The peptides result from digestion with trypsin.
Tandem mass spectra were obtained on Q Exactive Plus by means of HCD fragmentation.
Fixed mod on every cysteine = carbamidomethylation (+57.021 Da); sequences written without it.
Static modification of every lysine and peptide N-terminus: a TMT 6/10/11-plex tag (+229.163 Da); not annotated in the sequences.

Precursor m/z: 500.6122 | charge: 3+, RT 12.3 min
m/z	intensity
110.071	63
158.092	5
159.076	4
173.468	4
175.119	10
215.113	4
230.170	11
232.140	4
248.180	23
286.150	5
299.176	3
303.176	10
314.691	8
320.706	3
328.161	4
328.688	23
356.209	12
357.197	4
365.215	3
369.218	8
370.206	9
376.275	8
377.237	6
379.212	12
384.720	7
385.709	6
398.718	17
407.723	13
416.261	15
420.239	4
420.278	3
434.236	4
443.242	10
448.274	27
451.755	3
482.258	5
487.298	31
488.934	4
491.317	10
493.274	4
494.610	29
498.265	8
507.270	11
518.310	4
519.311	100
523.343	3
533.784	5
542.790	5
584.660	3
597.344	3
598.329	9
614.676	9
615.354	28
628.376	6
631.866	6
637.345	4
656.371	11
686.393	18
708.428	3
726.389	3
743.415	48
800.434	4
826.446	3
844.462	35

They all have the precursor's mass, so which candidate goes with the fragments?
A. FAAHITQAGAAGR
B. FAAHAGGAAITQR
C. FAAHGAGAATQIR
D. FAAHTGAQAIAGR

D, that is, FAAHTGAQAIAGR. Matched b and y ions by option: 9 for A, 8 for B, 10 for C and 19 for D.

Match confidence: confident, 99%
Ion assignments: y1 at 175.119, y2 at 232.140, y3 at 303.176, y4 at 416.261, y5 at 487.298, y6 at 615.354, y7 at 686.393, y8 at 743.415, y9 at 844.462, b1 at 377.237, b2 at 448.274, b3 at 519.311, b4 at 656.371, b4^2+ at 328.688, b5^2+ at 379.212, b6^2+ at 407.723, b7^2+ at 443.242, b8^2+ at 507.270, b9^2+ at 542.790, y1-NH3 at 158.092, y2-NH3 at 215.113, y3-NH3 at 286.150, y6-NH3 at 598.329, y8-NH3 at 726.389, y9-H2O at 826.446, y10-H2O^2+ at 482.258, b5-H2O^2+ at 370.206, b6-H2O^2+ at 398.718, b7-H2O^2+ at 434.236, b8-H2O^2+ at 498.265, b9-H2O^2+ at 533.784, a2 at 420.278, a3 at 491.317, a4 at 628.376, parent-H2O^3+ at 494.610, int TG at 159.076, int GAQA at 328.161, imm. H at 110.071, whole tag at 230.170